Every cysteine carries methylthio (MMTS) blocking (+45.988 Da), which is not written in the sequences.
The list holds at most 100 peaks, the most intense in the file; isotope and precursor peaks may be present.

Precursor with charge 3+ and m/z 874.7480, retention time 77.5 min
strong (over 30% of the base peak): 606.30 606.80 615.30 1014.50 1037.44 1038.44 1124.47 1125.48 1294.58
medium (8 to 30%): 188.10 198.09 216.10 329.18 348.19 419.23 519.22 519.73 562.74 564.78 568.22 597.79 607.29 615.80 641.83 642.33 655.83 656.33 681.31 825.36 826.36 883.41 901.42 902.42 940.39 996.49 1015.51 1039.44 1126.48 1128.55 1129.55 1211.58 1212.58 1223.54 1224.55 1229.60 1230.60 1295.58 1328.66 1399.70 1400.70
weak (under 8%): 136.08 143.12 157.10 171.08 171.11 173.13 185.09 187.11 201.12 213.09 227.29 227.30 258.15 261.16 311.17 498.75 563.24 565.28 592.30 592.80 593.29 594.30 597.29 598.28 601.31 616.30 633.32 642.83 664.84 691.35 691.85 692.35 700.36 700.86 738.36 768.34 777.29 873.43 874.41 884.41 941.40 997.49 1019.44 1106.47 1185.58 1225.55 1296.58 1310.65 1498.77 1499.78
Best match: NTLAGHSGYLNTVAVSPDGSLCASGGK
Estimated confidence: very high, 99%
Mods: only the fixed ones
Calculated monoisotopic mass: 2621.2214 Da
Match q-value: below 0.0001
Organism: Arabidopsis thaliana
Precursor neutral mass: 2621.222 Da
Residues whose order the peaks leave open: N1-T2, A4-H6, S7-G8, G25-K27
Ions assigned: 1037.44 y(11), 1124.47 y(12), 606.30 b(12)-H2O^2, 615.30 b(12)^2, 1038.44 y(11) iso1, 606.80 b(12)-H2O^2 iso1, 1125.48 y(12) iso1, 1294.58 y(14), 1014.50 b(10), 519.22 y(11)^2, 615.80 b(12)^2 iso1, 901.42 b(9), 825.36 y(9), 216.10 b(2), 1223.54 y(13), 1211.58 b(12)-H2O, 568.22 y(6), 1128.55 b(11), 940.39 y(10), 1295.58 y(14) iso1, 655.83 b(13)-H2O^2, 1399.70 b(14), 1229.60 b(12), 198.09 b(2)-H2O, 1039.44 y(11) iso2, 1015.51 b(10) iso1, 562.74 y(12)^2, 1224.55 y(13) iso1, 564.78 b(11)^2, 188.10 a(2), 519.73 y(11)^2 iso1, 348.19 y(4), 902.42 b(9) iso1, 1212.58 b(12)-H2O iso1, 656.33 b(13)-H2O^2 iso1, 607.29 b(12)-H2O^2 iso2, 1230.60 b(12) iso1, 1126.48 y(12) iso2, 883.41 b(9)-H2O, 419.23 y(5), 1400.70 b(14) iso1, 826.36 y(9) iso1, 329.18 b(3), 996.49 b(10)-H2O, 1129.55 b(11) iso1, 1328.66 b(13), 681.31 y(7), 616.30 b(12)^2 iso2, 258.15 internal-AVS, 691.85 b(14)-NH3^2, 143.12 internal-VA-CO, 563.24 y(12)^2 iso1, 311.17 b(3)-H2O, 594.30 b(6), 171.11 internal-VA, 941.40 y(10) iso1, 700.86 b(14)^2 iso1, 700.36 b(14)^2, 213.09 internal-PD, 261.16 y(3), 1019.44 y(11)-H2O, 201.12 internal-TV, 185.09 internal-SP, 565.28 b(11)^2 iso1, 1310.65 b(13)-H2O, 691.35 b(14)-H2O^2, 498.75 b(10)-H2O^2, 997.49 b(10)-H2O iso1, 1296.58 y(14) iso2, 187.11 y(2)-NH3, 884.41 b(9)-H2O iso1, 692.35 b(14)-NH3^2 iso1, 136.08 imm Y, 157.10 internal-SP-CO, 1498.77 b(15), 768.34 y(8), 1106.47 y(12)-H2O, 1225.55 y(13) iso2, 873.43 a(9), 1499.78 b(15) iso1, 664.84 b(13)^2, 173.13 internal-TV-CO, 738.36 b(8)

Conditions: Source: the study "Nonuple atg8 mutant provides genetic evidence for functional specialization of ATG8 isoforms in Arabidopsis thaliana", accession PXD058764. organism=Arabidopsis thaliana. Sample details: strain: Col-0; material: seedlings, 7-day-old; extract: streptavidin pull-down of biotinylated proteins, on-bead trypsin digest. Digestion protease: trypsin. How were the spectra acquired? On Orbitrap Exploris 480, using HCD.